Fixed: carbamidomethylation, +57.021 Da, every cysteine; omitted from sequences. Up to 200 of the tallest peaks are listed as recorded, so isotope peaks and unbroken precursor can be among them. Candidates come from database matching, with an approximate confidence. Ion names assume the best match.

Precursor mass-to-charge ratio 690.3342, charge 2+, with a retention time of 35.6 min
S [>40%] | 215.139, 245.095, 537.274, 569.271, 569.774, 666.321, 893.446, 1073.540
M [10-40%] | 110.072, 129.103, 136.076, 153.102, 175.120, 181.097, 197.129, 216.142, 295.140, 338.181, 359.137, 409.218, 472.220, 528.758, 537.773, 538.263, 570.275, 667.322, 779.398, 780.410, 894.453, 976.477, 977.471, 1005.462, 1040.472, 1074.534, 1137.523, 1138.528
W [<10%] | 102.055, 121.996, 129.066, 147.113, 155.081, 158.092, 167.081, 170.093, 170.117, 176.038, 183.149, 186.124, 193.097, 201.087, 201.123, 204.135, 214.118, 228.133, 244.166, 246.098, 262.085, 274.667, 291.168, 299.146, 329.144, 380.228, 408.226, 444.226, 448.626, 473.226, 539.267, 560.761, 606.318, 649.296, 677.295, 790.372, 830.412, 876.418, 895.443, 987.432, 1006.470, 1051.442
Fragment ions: 175.120 is y1+, 338.181 is y2+, 409.218 is y3+, 538.263 is y4+, 666.321 is y5+, 779.398 is y6+, 893.446 is y7+, 1040.472 is y8+, 1137.523 is y9+, 569.271 is y9++, 158.092 is y1-NH3+, 649.296 is y5-NH3+, 876.418 is y7-NH3+, 976.477 is y8-CH4SO+, 1073.540 is y9-CH4SO+, 537.274 is y9-CH4SO++, 560.761 is y9-NH3++, 102.055 is a1+, 215.139 is a2+, 201.087 is EA internal, 228.133 is NI internal, 245.095 is PM[Oxidation] internal, 262.085 is M[Oxidation]N internal, 329.144 is QEA internal, 359.137 is PM[Oxidation]N internal, 472.220 is IPM[Oxidation]N internal, 136.076 is imm. Y, 216.142 is a2+ M+1, 246.098 is PM[Oxidation] internal M+1, 473.226 is IPM[Oxidation]N internal M+1, 537.773 is y9-CH4SO++ M+1, 539.267 is y4+ M+1, 569.774 is y9++ M+1, 570.275 is y9++ M+2, 667.322 is y5+ M+1, 894.453 is y7+ M+1, 1074.534 is y9-CH4SO+ M+1, 1138.528 is y9+ M+1
Peptide call: EIPM[Oxidation]NIQEAYR
Posterior probability: 0.99
Elemental formula: C59H94N16O20S
Monoisotopic mass: 1378.6551 Da
Error: -0.9 ppm
Matched intensity: 72%
Protein: LINE-1 retrotransposable element ORF1 protein (C6EQK4)
Observed mass: 1378.654 Da
Residues the ladder does not order: E1-I2

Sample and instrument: Organism(s): Mus musculus. Proteins were digested with trypsin. The instrument was Q Exactive, and the fragmentation method was HCD.